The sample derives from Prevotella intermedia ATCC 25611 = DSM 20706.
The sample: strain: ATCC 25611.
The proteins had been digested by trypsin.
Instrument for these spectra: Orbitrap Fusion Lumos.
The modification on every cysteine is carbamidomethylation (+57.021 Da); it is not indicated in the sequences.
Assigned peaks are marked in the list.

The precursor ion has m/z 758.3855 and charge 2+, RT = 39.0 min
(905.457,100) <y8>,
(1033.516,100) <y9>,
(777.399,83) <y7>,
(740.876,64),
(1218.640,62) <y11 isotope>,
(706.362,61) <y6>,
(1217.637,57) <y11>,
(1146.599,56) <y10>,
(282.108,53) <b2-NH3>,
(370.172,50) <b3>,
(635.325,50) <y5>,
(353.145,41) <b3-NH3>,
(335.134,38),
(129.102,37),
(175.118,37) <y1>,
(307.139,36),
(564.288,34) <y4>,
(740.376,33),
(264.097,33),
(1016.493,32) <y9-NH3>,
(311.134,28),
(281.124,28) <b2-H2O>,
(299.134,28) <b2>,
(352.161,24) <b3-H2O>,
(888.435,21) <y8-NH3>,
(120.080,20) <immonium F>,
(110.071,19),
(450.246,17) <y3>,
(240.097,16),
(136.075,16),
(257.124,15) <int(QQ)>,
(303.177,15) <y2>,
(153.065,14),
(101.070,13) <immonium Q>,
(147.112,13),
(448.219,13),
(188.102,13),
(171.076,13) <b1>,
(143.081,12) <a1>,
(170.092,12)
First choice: [+42.0106]-QQALQQAAANFQR, 60%
Measured neutral mass: 1514.756 Da